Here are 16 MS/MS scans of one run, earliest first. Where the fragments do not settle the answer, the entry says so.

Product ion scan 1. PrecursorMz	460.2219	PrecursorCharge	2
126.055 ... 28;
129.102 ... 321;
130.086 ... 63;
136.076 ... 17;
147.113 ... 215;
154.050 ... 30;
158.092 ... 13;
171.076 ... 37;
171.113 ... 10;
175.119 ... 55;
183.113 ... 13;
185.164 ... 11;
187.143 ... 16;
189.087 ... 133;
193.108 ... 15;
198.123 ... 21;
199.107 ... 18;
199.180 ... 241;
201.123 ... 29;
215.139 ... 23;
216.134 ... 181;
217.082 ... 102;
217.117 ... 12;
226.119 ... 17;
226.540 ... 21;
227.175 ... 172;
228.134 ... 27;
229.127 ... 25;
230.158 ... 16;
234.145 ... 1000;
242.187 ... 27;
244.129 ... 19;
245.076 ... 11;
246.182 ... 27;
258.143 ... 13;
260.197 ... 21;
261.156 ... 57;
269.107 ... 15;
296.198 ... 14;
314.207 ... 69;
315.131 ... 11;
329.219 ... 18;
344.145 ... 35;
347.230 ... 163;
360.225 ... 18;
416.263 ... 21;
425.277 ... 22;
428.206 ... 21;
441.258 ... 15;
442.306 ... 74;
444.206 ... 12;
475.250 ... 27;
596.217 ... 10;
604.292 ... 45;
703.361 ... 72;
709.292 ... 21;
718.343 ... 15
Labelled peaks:
147.113,y1 +K
261.156,y2 +N
360.225,y3 +V
475.250,y4 +D
604.292,y5 +E
703.361,y6 +V
217.082,b2 +SE
129.102,y1-H2O
130.086,y1-NH3
244.129,y2-NH3
189.087,a2
344.145,int. VED
Putative IDs:
1. SEVEDVNK 0.99
Modifications: none | Chemical formula: C37H62N10O17 | Stretches of unproven order: S1-E2

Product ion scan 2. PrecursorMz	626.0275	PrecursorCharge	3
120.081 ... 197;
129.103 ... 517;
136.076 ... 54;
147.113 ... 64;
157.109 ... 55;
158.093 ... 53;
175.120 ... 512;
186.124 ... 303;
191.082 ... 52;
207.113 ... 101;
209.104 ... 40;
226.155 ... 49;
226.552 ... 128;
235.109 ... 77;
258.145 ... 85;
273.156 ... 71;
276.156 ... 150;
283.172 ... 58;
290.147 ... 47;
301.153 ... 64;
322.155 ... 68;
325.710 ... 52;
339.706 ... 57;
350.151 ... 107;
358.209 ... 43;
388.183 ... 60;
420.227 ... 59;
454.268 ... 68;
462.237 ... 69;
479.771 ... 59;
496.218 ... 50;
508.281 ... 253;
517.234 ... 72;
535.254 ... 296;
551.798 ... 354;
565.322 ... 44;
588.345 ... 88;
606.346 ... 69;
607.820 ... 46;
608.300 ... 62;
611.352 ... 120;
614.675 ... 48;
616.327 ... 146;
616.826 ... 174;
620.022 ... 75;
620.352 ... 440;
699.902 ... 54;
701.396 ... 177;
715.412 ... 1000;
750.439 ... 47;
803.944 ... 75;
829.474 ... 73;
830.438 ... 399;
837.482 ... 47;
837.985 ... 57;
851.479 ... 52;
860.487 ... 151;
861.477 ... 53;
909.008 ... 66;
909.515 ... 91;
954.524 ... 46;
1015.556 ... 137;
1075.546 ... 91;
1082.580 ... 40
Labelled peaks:
175.120,y1 +R
701.396,y6
699.902,y12++
803.944,y14++ +AH
860.487,y15++ +I
565.322,b5
339.706,b6++ +I
588.345,b10++
750.439,b13++ +PIN
851.479,b15++ +TT
157.109,y1-H2O
158.093,y1-NH3
954.524,y8-NH3
1082.580,y9-NH3
620.022,parent-H2O+++
620.352,parent-NH3+++
Putative IDs:
1. RIAHSIVQNRPINTTR 0.99
Modifications: none | Chemical formula: C79H138N30O23 | Stretches of unproven order: A3-H4, V7-R10, P11-N13

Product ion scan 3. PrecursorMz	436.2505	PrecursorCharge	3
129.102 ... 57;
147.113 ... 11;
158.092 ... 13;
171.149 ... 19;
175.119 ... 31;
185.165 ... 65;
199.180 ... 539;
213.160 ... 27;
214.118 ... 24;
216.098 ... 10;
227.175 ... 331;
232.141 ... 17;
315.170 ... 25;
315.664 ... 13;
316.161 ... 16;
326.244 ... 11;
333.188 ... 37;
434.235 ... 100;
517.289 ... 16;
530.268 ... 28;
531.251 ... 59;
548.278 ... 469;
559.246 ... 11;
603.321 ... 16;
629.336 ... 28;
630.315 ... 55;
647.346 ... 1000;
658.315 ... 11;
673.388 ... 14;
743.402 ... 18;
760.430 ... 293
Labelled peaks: none made
Putative IDs: no confident match

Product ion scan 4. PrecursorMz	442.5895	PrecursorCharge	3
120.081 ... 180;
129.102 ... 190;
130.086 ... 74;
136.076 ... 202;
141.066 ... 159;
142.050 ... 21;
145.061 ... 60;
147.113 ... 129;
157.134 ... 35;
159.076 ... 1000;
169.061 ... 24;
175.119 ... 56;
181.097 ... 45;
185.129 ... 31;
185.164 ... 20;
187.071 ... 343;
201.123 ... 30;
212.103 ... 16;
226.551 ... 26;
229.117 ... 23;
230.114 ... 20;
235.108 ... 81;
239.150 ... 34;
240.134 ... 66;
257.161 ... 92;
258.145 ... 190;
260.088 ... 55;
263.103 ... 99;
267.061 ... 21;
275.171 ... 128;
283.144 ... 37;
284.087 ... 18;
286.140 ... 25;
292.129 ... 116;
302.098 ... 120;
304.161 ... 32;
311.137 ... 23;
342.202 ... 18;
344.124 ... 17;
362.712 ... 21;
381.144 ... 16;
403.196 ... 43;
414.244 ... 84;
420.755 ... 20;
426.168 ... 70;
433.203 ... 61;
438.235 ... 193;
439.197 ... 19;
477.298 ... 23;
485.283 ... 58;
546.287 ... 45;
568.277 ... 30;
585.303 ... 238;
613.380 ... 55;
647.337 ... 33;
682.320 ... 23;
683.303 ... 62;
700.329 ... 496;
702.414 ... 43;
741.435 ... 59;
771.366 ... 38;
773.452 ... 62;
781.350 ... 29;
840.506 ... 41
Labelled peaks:
175.119,y1 +R
414.244,y4 +PAA
485.283,y5 +A
613.380,y6 +K
741.435,y7 +Q
840.506,y8 +V
420.755,y8++
477.298,y9++ +L
145.061,b2 +SG
260.088,b3 +D
362.712,y7-NH3++
Putative IDs:
1. SGDILVQKAPAAR 0.90
Modifications: none | Chemical formula: C57H100N18O18 | Stretches of unproven order: S1-G2, P10-A12

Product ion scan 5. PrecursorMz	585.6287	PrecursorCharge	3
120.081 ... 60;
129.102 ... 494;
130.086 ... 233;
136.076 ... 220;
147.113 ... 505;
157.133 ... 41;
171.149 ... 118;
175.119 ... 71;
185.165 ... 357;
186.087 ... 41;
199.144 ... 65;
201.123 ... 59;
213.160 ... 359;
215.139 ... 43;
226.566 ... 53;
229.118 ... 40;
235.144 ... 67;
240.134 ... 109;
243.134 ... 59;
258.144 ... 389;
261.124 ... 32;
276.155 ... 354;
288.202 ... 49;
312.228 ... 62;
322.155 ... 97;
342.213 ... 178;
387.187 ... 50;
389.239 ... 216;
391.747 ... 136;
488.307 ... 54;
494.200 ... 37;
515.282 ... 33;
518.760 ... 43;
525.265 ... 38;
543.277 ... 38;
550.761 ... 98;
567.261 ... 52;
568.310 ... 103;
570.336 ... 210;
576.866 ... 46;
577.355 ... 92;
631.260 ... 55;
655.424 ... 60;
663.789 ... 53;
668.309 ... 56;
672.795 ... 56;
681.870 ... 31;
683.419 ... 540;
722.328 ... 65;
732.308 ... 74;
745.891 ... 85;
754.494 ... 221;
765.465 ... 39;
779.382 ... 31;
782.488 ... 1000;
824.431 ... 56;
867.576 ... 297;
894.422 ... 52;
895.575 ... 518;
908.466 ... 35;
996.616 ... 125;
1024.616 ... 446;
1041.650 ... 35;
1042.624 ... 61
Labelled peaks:
175.119,y1 +R
322.155,y2 +M[+15.9949]
494.200,y4 +GD
631.260,y5 +H
732.308,y6 +T
550.761,y10++
672.795,y12++ +ED
722.328,y13++ +V
213.160,b2 +VL
312.228,b3 +V
567.261,y5-CH4SO
668.309,y6-CH4SO
518.760,y10-CH4SO++
663.789,y12-H2O++
185.165,a2
Putative IDs:
1. VLVVEDGPTLTHGDM[+15.9949]R 0.90
Modifications: oxidation on M15 | Chemical formula: C74H123N21O26S | Stretches of unproven order: V1-L2, E5-D6, G7-L10, G13-D14

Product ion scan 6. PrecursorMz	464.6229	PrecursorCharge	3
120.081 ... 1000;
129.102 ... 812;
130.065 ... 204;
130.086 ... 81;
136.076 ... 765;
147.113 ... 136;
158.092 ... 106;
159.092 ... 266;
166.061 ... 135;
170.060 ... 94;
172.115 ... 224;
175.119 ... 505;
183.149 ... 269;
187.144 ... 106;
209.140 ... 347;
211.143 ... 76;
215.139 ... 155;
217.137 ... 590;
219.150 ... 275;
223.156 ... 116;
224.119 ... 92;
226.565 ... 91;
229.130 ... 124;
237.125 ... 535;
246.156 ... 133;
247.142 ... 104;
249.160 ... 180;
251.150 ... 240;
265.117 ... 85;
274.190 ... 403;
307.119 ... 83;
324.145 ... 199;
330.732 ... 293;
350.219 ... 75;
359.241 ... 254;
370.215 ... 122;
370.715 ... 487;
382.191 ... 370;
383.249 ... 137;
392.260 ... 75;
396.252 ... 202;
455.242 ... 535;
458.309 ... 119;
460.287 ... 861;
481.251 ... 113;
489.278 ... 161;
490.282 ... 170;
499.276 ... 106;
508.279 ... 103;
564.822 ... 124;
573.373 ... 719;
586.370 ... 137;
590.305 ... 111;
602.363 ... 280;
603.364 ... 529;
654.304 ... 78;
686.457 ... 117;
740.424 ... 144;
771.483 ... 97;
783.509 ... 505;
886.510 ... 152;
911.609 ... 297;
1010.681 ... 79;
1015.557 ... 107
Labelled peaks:
175.119,y1 +R
246.156,y2 +A
359.241,y3 +I
460.287,y4 +T
573.373,y5 +L
686.457,y6 +I
783.509,y7 +P
392.260,y7++
911.609,y8 +K
1010.681,y9 +V
382.191,b3 +MLH
158.092,y1-NH3
229.130,y2-NH3
383.249,y7-H2O++
217.137,a2
350.219,int. LHV
Putative IDs:
1. MLHVKPILTIAR 0.99
Modifications: none | Chemical formula: C64H114N18O14S | Stretches of unproven order: M1-H3

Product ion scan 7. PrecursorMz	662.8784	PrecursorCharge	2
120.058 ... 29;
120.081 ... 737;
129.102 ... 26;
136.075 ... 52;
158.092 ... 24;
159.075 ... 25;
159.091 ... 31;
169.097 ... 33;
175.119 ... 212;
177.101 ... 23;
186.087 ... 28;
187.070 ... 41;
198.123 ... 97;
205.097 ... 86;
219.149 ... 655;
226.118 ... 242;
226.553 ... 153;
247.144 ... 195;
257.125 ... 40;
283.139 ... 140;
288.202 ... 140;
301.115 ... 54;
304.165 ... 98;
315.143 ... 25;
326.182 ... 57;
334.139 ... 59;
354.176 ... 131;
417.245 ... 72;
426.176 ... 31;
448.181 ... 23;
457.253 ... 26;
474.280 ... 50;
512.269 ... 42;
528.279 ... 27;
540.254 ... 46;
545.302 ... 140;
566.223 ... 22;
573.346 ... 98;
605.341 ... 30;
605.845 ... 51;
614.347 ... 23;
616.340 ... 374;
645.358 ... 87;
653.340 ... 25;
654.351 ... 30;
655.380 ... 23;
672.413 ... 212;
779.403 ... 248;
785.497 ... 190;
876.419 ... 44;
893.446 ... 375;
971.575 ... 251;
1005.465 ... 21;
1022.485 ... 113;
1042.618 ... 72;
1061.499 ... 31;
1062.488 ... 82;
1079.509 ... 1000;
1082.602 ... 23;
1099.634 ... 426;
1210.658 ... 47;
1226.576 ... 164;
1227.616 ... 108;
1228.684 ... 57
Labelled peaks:
175.119,y1 +R
288.202,y2 +L
474.280,y3 +W
573.346,y4 +V
158.092,y1-NH3
457.253,y3-NH3
417.245,b8-H2O++
120.081,immonium F
159.091,immonium W
Putative IDs:
1. SGIFPLHVWLR 0.90
Modifications: none | Chemical formula: C65H97N17O13 | Stretches of unproven order: S1-H7
Likely co-fragmented peptide: VFGENYAQELR [z=2] - b2 247.144, b3 304.165, y4 545.302, y5 616.340, y6 779.403, y7 893.446, y8 1022.485, y9 1079.509, y10 1226.576

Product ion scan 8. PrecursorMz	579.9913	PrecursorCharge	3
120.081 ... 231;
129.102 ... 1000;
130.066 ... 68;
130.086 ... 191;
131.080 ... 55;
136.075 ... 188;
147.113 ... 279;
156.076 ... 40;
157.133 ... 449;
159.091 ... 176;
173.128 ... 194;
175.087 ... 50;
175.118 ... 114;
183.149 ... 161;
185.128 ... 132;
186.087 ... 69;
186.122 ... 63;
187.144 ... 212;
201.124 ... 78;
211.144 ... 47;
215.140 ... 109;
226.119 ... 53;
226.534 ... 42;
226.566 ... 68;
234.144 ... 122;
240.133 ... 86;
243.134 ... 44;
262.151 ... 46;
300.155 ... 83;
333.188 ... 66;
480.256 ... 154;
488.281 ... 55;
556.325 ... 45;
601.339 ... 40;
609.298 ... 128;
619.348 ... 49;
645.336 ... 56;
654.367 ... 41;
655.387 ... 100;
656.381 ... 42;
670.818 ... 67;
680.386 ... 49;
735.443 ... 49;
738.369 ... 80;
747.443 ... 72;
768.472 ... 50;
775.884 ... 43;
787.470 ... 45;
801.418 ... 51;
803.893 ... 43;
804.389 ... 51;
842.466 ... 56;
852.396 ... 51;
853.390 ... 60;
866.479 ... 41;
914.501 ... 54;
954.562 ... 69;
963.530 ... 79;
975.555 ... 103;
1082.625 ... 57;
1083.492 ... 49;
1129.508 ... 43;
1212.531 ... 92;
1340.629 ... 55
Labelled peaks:
147.113,y1 +K
735.443,y6
866.479,y7 +M
963.530,y8 +P
129.102,y1-H2O
130.086,y1-NH3
619.348,y5-NH3
240.133,b2-H2O
120.081,immonium F
136.075,immonium Y
Putative IDs:
1. KELEKFPMVNVYLK 0.90
Modifications: none | Chemical formula: C82H132N18O21S | Stretches of unproven order: K1-F6, V9-L13

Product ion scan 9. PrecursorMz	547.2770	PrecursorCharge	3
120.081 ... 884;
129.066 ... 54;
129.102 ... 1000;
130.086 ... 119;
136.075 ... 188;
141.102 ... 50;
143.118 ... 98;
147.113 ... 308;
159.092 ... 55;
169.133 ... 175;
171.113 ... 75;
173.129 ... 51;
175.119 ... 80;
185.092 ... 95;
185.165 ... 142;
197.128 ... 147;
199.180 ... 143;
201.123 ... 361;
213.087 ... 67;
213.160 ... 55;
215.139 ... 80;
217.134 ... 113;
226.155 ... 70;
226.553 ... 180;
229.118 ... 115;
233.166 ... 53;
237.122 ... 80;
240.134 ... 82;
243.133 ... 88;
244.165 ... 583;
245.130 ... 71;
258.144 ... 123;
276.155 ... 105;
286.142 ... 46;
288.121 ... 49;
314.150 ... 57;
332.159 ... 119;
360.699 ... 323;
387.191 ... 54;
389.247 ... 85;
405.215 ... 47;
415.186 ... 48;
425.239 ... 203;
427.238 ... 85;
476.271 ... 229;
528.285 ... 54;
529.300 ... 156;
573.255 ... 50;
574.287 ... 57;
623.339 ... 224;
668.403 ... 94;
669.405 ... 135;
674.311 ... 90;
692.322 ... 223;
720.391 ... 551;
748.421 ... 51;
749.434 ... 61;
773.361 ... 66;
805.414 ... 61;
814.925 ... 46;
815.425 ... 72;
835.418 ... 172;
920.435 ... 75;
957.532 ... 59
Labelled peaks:
147.113,y1 +K
276.155,y2 +E
476.271,y4 +SI
623.339,y5 +F
720.391,y6 +P
360.699,y6++
835.418,y7 +D
405.215,b3 +FKE
692.322,b6 +ETG
805.414,b7 +I
920.435,b8 +D
129.102,y1-H2O
130.086,y1-NH3
258.144,y2-H2O
674.311,b6-H2O
288.121,int. ETG
314.150,int. PFS-H2O
332.159,int. PFS
574.287,int. PFSIE
120.081,immonium F
Putative IDs:
1. FKEETGIDPFSIEK 0.99
Modifications: none | Chemical formula: C75H114N16O25 | Stretches of unproven order: F1-E3, E4-G6, S11-I12

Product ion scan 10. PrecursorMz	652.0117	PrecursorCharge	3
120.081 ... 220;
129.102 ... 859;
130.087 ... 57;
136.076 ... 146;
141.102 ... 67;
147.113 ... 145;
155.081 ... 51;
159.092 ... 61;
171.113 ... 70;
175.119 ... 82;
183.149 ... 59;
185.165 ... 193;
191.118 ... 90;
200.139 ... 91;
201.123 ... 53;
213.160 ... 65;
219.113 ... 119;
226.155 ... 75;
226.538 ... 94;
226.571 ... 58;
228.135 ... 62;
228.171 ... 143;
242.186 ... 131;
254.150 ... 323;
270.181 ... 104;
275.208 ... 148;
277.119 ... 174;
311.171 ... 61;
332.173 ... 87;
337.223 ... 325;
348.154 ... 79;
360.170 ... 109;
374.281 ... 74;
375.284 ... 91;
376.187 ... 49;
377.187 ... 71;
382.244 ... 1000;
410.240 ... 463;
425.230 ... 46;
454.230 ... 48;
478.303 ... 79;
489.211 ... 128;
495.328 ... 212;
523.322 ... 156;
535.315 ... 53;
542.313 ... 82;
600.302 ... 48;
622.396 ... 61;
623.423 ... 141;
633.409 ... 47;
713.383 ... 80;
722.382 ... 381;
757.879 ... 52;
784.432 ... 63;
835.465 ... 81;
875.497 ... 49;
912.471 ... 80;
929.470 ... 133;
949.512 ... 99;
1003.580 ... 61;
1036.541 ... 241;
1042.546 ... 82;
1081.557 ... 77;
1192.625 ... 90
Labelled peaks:
147.113,y1 +K
275.208,y2 +K
1081.557,y9
213.160,b2 +LV
129.102,y1-H2O
130.087,y1-NH3
912.471,y16-NH3++
185.165,a2
120.081,immonium F
Putative IDs:
1. LVDAIM[+15.9949]TLSEQEVFSKK 0.90
Modifications: oxidation on M6 | Chemical formula: C86H144N20O29S | Stretches of unproven order: L1-V2, D3-L8, S9-S15

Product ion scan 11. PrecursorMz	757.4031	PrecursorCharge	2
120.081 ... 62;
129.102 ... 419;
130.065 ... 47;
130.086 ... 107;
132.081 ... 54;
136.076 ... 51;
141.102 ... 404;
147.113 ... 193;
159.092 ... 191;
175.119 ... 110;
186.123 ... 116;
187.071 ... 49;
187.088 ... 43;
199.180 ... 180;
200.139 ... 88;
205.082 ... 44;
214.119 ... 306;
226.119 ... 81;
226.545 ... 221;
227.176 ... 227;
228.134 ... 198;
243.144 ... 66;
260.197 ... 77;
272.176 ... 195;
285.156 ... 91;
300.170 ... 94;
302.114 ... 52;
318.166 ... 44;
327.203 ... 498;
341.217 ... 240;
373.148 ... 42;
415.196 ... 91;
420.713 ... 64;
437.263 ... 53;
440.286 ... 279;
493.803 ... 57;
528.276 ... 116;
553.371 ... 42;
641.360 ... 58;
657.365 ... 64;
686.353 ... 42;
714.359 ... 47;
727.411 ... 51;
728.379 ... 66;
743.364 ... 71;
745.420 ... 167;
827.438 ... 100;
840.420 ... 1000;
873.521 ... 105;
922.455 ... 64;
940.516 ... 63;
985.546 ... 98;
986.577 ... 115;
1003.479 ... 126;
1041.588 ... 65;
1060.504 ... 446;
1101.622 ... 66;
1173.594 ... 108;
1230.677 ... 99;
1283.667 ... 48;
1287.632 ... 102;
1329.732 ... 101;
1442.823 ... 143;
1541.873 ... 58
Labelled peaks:
175.119,y1 +R
686.353,y6
743.364,y7 +G
840.420,y8 +P
420.713,y8++
1003.479,y9 +Y
1060.504,y10 +G
1173.594,y11 +L
1287.632,y12 +N
227.176,b2 +LL
341.217,b3 +N
657.365,b6-NH3
199.180,a2
285.156,int. NLG
136.076,immonium Y
Putative IDs:
1. LLNLGYPGGPEIDR 0.99
Modifications: none | Chemical formula: C68H108N18O21 | Stretches of unproven order: G9-D13
Likely co-fragmented peptide: IWDANKVIVEDLKNNGSLIK [z=3] - y1 147.113, y2 260.197, b2 300.170, b3 415.196, y7 745.420, b7 827.438, y10 1101.622, b11 1283.667, y12 1329.732, y13 1442.823

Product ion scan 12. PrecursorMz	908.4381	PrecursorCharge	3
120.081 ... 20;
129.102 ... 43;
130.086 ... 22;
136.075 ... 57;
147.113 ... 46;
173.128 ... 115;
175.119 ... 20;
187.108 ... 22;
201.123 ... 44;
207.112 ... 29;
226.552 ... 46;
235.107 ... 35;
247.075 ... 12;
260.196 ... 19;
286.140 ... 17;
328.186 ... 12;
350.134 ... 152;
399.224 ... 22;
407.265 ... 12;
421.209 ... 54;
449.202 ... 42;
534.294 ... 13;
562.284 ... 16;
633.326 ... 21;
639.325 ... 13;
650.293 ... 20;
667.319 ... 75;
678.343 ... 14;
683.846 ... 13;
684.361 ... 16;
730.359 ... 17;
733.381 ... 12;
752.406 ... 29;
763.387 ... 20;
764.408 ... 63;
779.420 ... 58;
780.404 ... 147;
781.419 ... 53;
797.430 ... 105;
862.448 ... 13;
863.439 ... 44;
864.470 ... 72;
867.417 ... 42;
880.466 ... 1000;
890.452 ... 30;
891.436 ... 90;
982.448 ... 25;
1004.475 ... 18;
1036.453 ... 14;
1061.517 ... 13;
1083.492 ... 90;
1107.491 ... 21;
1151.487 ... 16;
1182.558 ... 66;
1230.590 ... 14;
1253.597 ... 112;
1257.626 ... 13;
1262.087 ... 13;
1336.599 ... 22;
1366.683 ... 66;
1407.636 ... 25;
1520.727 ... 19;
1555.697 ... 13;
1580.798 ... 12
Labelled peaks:
175.119,y1 +R
678.343,y6
1036.453,y9 +END
1151.487,y10 +D
1336.599,y12 +GK
1407.636,y13 +A
1520.727,y14 +I
1004.475,y18++
1262.087,y23++
201.123,b2 +TV
1253.597,y23-NH3++
173.128,a2
Putative IDs:
1. TVEDSAILM[+15.9949]NIIAGKDENDSTTVDR 0.90
Modifications: oxidation on M9 | Chemical formula: C111H187N31O46S | Stretches of unproven order: T1-V2, E3-I7, L8-I11, G14-K15, E17-D19, S20-D24
Likely co-fragmented peptide: YADVLAVTDHC[+57.0215]YFLK [z=2] - y1 147.113, b2 235.107, y2 260.196, b3 350.134, y3 407.265, b4 449.202, b5 562.284, b6 633.326, y5 730.359, y6 867.417, y7 982.448, y8 1083.492, y9 1182.558, y11 1366.683, b13 1555.697

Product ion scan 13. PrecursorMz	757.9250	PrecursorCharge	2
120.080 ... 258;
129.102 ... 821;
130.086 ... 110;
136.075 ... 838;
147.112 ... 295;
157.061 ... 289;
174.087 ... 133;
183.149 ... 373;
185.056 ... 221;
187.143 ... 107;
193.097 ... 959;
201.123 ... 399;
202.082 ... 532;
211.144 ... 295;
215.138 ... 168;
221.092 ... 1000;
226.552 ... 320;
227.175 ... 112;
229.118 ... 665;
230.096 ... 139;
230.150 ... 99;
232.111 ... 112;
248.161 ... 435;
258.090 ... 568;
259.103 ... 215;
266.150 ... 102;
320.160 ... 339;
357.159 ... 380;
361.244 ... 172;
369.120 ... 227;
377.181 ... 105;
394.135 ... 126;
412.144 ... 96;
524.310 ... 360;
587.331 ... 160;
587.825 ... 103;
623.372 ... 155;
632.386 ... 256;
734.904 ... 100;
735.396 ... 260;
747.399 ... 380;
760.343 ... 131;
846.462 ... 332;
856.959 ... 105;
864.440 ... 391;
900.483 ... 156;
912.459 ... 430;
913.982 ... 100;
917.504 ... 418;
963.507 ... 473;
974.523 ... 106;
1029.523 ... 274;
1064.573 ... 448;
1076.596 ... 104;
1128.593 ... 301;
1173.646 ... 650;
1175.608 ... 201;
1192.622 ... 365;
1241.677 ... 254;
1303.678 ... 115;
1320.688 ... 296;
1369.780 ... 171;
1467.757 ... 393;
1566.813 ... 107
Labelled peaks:
735.396,y7
864.440,y8 +E
963.507,y9 +V
1076.596,y10 +I
1173.646,y11 +P
587.331,y11++
229.118,b2 +DL
201.123,a2
Putative IDs:
1. DLLPIVEGTTVTTR 0.90
Modifications: none | Chemical formula: C66H115N17O23 | Stretches of unproven order: D1-L2, G8-R14
Likely co-fragmented peptide: SNGSTLEDVKIVENYVYITK [z=3] - y1 147.112, b2 202.082, y2 248.161, b3 259.103, y3 361.244, y4 524.310, y5 623.372, y7 900.483, y8 1029.523, y9 1128.593, y10 1241.677

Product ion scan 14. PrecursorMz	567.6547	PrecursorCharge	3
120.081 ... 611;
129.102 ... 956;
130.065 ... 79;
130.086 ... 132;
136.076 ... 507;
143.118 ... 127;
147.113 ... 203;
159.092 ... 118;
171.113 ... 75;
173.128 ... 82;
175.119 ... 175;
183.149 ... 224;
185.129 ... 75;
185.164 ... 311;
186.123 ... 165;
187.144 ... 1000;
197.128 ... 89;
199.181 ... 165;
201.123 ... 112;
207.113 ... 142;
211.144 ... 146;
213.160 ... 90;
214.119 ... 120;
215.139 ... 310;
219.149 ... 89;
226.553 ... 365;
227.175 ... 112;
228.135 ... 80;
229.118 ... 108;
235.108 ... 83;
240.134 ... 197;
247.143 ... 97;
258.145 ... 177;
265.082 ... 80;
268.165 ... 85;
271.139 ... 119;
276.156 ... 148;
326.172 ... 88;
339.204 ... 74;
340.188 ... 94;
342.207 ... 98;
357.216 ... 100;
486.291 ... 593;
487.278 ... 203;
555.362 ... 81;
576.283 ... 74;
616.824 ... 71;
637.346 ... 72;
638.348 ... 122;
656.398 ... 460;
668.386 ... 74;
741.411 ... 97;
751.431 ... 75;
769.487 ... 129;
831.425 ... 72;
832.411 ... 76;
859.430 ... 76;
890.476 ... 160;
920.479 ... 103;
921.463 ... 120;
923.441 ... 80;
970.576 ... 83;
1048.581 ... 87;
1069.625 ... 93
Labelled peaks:
147.113,y1 +K
276.156,y2 +E
486.291,y4 +PI
656.398,y6 +GL
769.487,y7 +L
215.139,b2 +TI
831.425,b7
129.102,y1-H2O
130.086,y1-NH3
258.145,y2-H2O
197.128,b2-H2O
326.172,b3-H2O
187.144,a2
268.165,int. GLP
339.204,int. EKV-H2O
340.188,int. PIE
357.216,int. EKV
Putative IDs:
1. TIEKVMETLGLPIEK 0.99
Modifications: none | Chemical formula: C76H133N17O24S | Stretches of unproven order: T1-I2, E3-E7, G10-L11, P12-I13

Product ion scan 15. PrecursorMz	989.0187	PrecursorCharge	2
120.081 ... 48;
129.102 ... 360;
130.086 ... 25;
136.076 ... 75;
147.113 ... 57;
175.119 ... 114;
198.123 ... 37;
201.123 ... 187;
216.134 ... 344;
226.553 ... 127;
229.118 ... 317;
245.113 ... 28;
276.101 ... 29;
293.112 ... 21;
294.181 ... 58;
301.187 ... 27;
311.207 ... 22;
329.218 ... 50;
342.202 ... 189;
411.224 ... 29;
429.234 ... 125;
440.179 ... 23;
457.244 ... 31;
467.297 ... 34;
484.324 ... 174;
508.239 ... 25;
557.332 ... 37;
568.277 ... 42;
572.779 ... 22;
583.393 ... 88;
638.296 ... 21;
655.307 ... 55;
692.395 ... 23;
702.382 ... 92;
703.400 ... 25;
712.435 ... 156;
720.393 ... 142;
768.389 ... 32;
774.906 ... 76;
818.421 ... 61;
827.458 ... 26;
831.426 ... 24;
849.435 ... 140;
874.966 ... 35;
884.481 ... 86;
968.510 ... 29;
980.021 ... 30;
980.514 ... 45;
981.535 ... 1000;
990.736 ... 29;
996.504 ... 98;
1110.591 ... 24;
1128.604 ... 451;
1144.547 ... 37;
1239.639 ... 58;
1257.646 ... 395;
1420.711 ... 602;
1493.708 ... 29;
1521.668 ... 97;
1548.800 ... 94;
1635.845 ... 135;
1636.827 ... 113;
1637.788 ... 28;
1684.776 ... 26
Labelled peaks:
175.119,y1 +R
484.324,y4 +PVI
583.393,y5 +V
712.435,y6 +E
827.458,y7 +D
884.481,y8 +G
981.535,y9 +P
1128.604,y10 +F
1257.646,y11 +E
1420.711,y12 +Y
1548.800,y13 +K
774.906,y13++
1635.845,y14 +S
818.421,y14++
874.966,y15++ +L
229.118,b2 +DL
342.202,b3 +L
429.234,b4 +S
557.332,b5 +K
720.393,b6 +Y
849.435,b7 +E
996.504,b8 +F
1493.708,b13
467.297,y4-NH3
1110.591,y10-H2O
1239.639,y11-H2O
411.224,b4-H2O
702.382,b6-H2O
831.426,b7-H2O
201.123,a2
692.395,a6
968.510,a8
980.021,parent-H2O++
980.514,parent-NH3++
198.123,int. SK-H2O
216.134,int. SK
293.112,int. YE
311.207,int. LSK-H2O
329.218,int. LSK
440.179,int. YEF
508.239,int. SKYE
568.277,int. KYEF
120.081,immonium F
136.076,immonium Y
Putative IDs:
1. DLLSKYEFPGDEVPVIR 0.99
Modifications: none | Chemical formula: C91H141N21O28 | Stretches of unproven order: D1-L2, P14-I16

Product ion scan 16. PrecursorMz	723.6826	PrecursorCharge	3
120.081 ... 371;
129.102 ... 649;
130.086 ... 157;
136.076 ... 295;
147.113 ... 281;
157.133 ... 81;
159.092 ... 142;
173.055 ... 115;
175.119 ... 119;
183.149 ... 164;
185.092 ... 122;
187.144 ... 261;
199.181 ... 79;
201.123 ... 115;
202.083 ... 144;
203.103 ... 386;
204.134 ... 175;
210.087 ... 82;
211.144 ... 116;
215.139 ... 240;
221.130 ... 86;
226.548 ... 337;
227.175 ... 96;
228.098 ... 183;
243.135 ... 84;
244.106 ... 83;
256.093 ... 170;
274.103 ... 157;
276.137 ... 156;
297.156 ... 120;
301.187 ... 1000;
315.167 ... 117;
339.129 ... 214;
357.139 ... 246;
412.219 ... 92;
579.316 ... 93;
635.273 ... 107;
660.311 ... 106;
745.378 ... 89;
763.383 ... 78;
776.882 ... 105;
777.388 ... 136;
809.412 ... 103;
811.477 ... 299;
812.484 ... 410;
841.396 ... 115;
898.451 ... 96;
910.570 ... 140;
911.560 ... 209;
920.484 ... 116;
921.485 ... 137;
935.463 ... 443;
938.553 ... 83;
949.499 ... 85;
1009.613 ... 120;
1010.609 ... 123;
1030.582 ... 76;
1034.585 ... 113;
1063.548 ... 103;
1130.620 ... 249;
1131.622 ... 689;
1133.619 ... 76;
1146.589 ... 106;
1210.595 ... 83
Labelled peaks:
147.113,y1 +K
204.134,y2 +G
301.187,y3 +P
935.463,y8
1063.548,y9 +K
1210.595,y10 +M[+15.9949]
776.882,y13++ +GWV
841.396,y14++ +E
173.055,b2 +DG
274.103,b3 +T
129.102,y1-H2O
130.086,y1-NH3
412.219,y4-H2O
1146.589,y10-CH4SO
256.093,b3-H2O
357.139,b4-H2O
120.081,immonium F
159.092,immonium W
777.388,y13++ M+1
Putative IDs:
1. DGTTLEGWVM[+15.9949]KPFNFEPGK 0.99
Modifications: oxidation on M10 | Chemical formula: C99H145N23O30S | Stretches of unproven order: D1-G2, T4-L5, G7-V9, P12-E16

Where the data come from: Sample origin: Fervidobacterium pennivorans DSM 9078. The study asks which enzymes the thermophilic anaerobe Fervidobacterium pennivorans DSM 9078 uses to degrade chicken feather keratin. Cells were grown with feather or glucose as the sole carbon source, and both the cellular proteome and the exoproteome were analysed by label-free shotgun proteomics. The sample was digested using trypsin. Mass spectrometer used: Orbitrap Exploris 480.